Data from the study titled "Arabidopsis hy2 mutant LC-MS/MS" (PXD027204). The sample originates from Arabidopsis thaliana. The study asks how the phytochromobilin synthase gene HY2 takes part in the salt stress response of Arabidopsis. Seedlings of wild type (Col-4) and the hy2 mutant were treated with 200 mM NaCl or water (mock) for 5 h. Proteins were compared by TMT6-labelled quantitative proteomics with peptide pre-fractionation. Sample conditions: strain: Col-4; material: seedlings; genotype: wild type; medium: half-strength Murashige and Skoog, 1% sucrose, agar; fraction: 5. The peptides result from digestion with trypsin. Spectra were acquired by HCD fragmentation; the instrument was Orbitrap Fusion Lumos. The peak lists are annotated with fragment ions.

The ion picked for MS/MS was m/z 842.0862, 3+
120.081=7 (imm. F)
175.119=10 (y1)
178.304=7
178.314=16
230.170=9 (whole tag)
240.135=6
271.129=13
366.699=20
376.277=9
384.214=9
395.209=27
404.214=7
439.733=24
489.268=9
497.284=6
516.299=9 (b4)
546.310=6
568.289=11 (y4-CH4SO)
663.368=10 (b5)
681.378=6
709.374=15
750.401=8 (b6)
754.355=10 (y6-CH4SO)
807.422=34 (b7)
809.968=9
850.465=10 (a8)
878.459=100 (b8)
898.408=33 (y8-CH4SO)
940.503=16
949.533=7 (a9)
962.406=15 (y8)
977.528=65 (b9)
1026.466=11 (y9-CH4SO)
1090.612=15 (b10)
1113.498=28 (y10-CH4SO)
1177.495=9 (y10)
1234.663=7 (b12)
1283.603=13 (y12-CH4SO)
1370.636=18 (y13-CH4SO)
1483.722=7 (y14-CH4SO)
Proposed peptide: (tmt)-TAGGFSGAVISGLSQGSGEYFM(ox)R
Confidence: 99%
Modifications: a TMT 6/10/11-plex tag on the N-terminus and oxidation on M22
Calculated monoisotopic mass: 2523.2267 Da
Precursor mass error: +4.0 ppm
Explained intensity: 68%
Backbone bonds with an ion: 11 of 22
Stretches of unproven order: T1-G4, S11-G12, S14-Q15, G16-M22